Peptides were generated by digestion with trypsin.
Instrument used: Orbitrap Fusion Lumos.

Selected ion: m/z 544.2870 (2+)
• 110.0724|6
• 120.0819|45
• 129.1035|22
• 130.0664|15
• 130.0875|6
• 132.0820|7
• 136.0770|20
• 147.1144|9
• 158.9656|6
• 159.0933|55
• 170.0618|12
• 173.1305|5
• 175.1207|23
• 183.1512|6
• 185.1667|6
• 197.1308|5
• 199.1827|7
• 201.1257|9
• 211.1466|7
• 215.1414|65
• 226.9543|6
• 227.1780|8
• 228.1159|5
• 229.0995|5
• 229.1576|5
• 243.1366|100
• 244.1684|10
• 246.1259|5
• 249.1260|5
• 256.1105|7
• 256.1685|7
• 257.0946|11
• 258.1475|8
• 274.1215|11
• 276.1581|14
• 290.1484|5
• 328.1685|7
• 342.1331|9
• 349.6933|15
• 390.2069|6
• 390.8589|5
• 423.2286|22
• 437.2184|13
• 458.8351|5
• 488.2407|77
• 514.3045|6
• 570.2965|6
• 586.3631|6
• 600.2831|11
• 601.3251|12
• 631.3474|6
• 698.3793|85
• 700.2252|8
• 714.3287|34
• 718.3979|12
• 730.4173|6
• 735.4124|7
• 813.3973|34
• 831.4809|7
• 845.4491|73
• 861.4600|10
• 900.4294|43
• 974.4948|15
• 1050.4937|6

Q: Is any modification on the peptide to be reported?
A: No reportable modification.

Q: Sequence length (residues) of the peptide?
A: Number of residues: 9.

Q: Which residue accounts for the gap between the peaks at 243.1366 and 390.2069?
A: Taking the difference yields 147.0703, in agreement with phenylalanine (F), residue mass 147.0684.

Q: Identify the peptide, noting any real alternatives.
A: IEFPLPDEK (confident)

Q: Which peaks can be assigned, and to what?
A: b2 (243.14), y6 (698.38), y4 (488.24), y7 (845.45), a2 (215.14), Imm-F (120.08), y7^2 (423.23), y1-H2O (129.10), y6^2 (349.69), y8 (974.49), y2 (276.16), y5 (601.33), y1 (147.11), int. PDE (342.13), y2-H2O (258.15), int. PL (211.15), int. PL-CO (183.15), y1-NH3 (130.09), b3 (390.21)
Likely co-fragmented peptide: VGVIGFPNVGK (2+), giving b3 (256.17), y5 (514.30), y7 (718.40), y8 (831.48)